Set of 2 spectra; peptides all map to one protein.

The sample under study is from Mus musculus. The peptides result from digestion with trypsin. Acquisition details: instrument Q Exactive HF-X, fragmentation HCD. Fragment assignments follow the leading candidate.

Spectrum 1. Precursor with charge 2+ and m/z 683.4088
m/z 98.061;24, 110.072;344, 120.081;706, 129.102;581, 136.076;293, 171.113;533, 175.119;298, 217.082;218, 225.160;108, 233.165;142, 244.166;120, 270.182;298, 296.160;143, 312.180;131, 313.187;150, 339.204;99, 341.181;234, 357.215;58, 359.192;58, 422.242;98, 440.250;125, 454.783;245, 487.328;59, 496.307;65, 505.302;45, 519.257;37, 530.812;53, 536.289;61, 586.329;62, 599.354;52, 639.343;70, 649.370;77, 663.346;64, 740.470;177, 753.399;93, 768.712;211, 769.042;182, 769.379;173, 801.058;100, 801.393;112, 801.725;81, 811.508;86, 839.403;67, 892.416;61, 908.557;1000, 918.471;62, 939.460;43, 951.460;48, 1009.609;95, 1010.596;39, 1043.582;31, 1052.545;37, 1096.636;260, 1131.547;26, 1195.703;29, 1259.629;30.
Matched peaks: 487.328 = y4; 740.470 = y7; 811.508 = y8; 908.557 = y9; 454.783 = y9^2+; 1009.609 = y10; 505.302 = y10^2+; 1096.636 = y11; 1195.703 = y12; 171.113 = b2; 270.182 = b3; 357.215 = b4; 129.102 = y1-H2O; 496.307 = y10-H2O^2+; 339.204 = b4-H2O; 440.250 = b5-H2O; 422.242 = PAGPV internal
Proposed sequence: GLVSTPAGPVNLLK
Confidence in the match: confident
Also possible: none close

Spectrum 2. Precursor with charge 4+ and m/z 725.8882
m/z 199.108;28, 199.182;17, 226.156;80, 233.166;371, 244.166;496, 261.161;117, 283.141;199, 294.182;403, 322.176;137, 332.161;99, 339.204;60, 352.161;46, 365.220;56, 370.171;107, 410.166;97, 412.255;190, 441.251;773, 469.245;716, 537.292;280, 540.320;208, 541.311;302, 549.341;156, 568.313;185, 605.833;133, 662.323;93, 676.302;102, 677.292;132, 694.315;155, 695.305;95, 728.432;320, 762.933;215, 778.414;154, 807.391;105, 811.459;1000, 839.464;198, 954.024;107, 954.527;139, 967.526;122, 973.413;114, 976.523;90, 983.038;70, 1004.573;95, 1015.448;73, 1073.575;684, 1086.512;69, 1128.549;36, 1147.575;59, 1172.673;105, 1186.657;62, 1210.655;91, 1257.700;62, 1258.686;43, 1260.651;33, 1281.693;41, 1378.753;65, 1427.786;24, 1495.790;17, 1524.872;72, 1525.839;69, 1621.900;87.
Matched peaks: 244.166 = y2; 412.255 = y4; 540.320 = y5; 839.464 = y8; 976.523 = y9; 1073.575 = y10; 537.292 = y10^2+; 1186.657 = y11; 1257.700 = y12; 762.933 = y15^2+; 1621.900 = y16; 811.459 = y16^2+; 541.311 = y16^3+; 954.024 = y19^2+; 778.414 = y24^3+; 322.176 = b3; 469.245 = b4; 568.313 = b5; 226.156 = y2-H2O; 294.182 = a3; 441.251 = a4; 199.108 = TP internal; 233.166 = LF-CO internal; 261.161 = LF internal; 283.141 = PAN internal; 339.204 = PGLA internal; 365.220 = PPGL internal; 370.171 = PANS internal; 549.341 = PPGLAL internal; 662.323 = PHAEVQ internal; 954.527 = y19^2+ isotope
Proposed sequence: [-17.0265]-QPLFVPANSGPSTPPGLALPHAEVQPAPK
Confidence in the match: confident
Also possible: none close

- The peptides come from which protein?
  Msx2-interacting protein (Spen, Q62504).